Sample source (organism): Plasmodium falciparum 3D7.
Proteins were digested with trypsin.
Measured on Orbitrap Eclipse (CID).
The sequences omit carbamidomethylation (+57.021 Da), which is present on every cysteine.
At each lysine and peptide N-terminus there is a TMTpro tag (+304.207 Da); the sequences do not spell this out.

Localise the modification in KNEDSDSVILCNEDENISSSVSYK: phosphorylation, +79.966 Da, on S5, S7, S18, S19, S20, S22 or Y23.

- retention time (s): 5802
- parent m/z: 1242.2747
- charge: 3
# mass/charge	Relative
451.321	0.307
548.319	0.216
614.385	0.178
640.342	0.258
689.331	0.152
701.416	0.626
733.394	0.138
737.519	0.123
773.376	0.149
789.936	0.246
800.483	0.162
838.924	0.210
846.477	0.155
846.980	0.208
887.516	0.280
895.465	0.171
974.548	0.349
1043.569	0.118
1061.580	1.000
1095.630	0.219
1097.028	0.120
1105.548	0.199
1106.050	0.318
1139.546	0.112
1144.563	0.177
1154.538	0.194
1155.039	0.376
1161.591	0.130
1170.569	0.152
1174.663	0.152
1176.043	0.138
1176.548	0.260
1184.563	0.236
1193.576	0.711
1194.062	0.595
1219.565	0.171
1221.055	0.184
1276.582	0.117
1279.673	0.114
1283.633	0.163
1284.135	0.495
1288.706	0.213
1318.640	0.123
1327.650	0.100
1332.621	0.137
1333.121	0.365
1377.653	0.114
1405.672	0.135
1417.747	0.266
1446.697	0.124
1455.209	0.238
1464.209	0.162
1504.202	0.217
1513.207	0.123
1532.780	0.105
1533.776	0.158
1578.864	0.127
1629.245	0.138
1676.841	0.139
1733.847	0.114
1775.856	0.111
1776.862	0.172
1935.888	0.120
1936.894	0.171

The signal assigned to b6++ at 689.331 and b6+ at 1377.653 is compatible with S5 and not with S7. ion(s): y7+ at 1061.580, y9+ at 1288.706 and y10+ at 1417.747 | fits: S5 | does not fit: S18. Putting the modification on S5 matches y6+ at 974.548, y7+ at 1061.580 and y10+ at 1417.747; putting it on S19 does not. Localized to S5: KNEDS(ph)DSVILCNEDENISSSVSYK.

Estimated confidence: near certain, 99%
Labelled peaks: 451.32 = y1+, 548.32 = b4++, 614.39 = y2+, 640.34 = b6-H3PO4++, 689.33 = b6++, 701.42 = y3+, 733.39 = b8-H3PO4++, 737.52 = b1+, 773.38 = b8-H2O++, 789.94 = b9-H3PO4++, 800.48 = y4+, 838.92 = b9++, 846.48 = b10-H3PO4++, 846.98 = b10-H3PO4++ isotope, 887.52 = y5+, 895.47 = b10++, 974.55 = y6+, 1043.57 = y7-H2O+, 1061.58 = y7+, 1095.63 = b4+, 1097.03 = b13++, 1105.55 = b14-H3PO4++, 1106.05 = b14-H3PO4++ isotope, 1154.54 = b14++, 1155.04 = b14++ isotope, 1174.66 = y8+, 1279.67 = b6-H3PO4+, 1283.63 = b17-H3PO4++, 1288.71 = y9+, 1332.62 = b17++, 1333.12 = b17++ isotope, 1377.65 = b6+, 1417.75 = y10+, 1504.20 = b21-NH3++, 1532.78 = y11+, 1533.78 = y11+ isotope, 1578.86 = b9-H3PO4+, 1629.25 = b23-NH3++, 1676.84 = b9+, 1775.86 = y13+, 1776.86 = y13+ isotope, 1935.89 = y14+, 1936.89 = y14+ isotope